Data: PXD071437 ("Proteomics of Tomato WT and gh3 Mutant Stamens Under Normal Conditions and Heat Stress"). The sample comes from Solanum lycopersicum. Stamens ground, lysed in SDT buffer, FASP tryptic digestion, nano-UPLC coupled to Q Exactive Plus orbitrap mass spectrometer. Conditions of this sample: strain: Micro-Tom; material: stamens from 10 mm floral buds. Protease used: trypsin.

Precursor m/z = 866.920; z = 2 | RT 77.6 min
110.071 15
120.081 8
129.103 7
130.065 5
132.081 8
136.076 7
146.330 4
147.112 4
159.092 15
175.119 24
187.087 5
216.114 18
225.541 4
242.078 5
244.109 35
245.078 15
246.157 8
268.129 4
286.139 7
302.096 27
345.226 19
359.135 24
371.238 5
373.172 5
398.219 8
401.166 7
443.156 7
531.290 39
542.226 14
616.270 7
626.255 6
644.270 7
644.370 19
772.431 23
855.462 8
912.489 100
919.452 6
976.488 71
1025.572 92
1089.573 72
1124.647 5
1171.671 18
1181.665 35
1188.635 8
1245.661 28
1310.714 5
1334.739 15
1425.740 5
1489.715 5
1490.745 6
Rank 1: GWDEGVLGM[+15.9949]QLGEVAR, almost certain
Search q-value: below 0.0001 | Neutral mass: 1731.825 Da
Peak annotations: 175.119: y1 +R, 246.157: y2 +A, 345.226: y3 +V, 531.290: y5 +GE, 644.370: y6 +L, 772.431: y7 +Q, 919.452: y8 +M[+15.9949], 976.488: y9 +G, 1089.573: y10 +L, 1188.635: y11 +V, 1245.661: y12 +G, 1489.715: y14 +DE, 244.109: b2 +GW, 359.135: b3 +D, 644.270: b6 +EGV, 912.489: y9-CH4SO, 1025.572: y10-CH4SO, 1124.647: y11-CH4SO, 1181.665: y12-CH4SO, 1310.714: y13-CH4SO, 1425.740: y14-CH4SO, 626.255: b6-H2O, 216.114: a2, 616.270: a6, 245.078: internal DE, 268.129: internal EGV-H2O, 286.139: internal EGV, 302.096: internal DEG, 401.166: internal DEGV, 159.092: immonium W
Probable second peptide in the scan: IFHYGSISLITEPVR/2 at m/z 866.47, with 371.238: y3, 398.219: b3, 1171.671: y11, 1334.739: y12